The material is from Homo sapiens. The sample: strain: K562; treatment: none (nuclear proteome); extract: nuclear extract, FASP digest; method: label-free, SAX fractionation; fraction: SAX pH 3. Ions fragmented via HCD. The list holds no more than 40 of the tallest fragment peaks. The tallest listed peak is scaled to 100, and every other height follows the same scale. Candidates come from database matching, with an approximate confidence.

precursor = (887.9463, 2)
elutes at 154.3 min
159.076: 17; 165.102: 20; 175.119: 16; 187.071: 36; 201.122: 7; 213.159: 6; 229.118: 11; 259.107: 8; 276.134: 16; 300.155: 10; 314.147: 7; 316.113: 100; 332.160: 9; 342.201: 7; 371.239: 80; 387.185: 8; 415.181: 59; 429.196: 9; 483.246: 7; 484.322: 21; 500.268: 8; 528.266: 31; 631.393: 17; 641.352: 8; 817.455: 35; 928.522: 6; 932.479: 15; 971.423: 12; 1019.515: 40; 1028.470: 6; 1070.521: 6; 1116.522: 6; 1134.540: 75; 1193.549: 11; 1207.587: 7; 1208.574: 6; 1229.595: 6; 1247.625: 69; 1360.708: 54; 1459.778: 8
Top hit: DAEVLLDSDGEFLPVR (99%)
Elemental formula: C78H123N19O28
Precursor mass error: -0.3 ppm
Bonds covered: 12 of 15
Fragment assignments: 159.076 -> a2 | 175.119 -> y1 | 187.071 -> b2 | 201.122 -> int(EV-CO) | 213.159 -> int(VL) | 229.118 -> int(EV) | 300.155 -> int(AEV) | 316.113 -> b3 | 342.201 -> int(EVL) | 371.239 -> y3 | 387.185 -> a4 | 415.181 -> b4 | 484.322 -> y4 | 500.268 -> a5 | 528.266 -> b5 | 631.393 -> y5 | 641.352 -> b6 | 817.455 -> y7 | 932.479 -> y8 | 1019.515 -> y9 | 1116.522 -> y10-H2O | 1134.540 -> y10 | 1247.625 -> y11 | 1360.708 -> y12 | 1459.778 -> y13